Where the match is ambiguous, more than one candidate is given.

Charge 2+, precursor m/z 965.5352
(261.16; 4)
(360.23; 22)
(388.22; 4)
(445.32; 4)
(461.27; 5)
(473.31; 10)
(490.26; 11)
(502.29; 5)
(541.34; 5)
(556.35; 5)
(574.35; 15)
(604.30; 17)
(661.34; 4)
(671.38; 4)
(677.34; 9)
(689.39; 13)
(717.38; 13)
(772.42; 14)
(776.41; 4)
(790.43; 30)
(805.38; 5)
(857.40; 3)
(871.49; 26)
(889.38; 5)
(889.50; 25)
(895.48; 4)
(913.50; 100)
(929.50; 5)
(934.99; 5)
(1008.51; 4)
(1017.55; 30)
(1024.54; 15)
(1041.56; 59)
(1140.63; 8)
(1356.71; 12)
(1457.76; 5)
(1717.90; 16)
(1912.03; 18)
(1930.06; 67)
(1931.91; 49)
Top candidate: LVFITDTVQPVINQGGTK
Posterior probability: 99%
Alternatives: none
Mods: none
Elemental formula: C87H144N22O27
Calculated mass: 1929.0571 Da
Precursor mass error: -0.7 ppm
Measured neutral mass: 1929.056 Da
Order not shown by the fragments: L1-V2, P10-V11, Q14-K18
Peak identities:
261.16 → internal FI
360.23 → b3
445.32 → a4
473.31 → b4
490.26 → y5
556.35 → b5-H2O
574.35 → b5
604.30 → y6
671.38 → b6-H2O
689.39 → b6
717.38 → y7
772.42 → b7-H2O
790.43 → b7
871.49 → b8-H2O
889.50 → b8
895.48 → y9-H2O
913.50 → y9
1017.55 → b9
1024.54 → y10-NH3
1041.56 → y10
1140.63 → y11
1356.71 → y13
1457.76 → y14
1717.90 → y16
1930.06 → parent

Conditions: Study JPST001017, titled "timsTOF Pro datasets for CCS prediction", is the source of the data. The sample is from Escherichia coli. Conditions of this sample: run type: fraction series; extract: tryptic digest, SCX StageTip fractionation; fraction: SCX fraction 2. For digestion, trypsin was used. Instrument of acquisition: timsTOF Pro.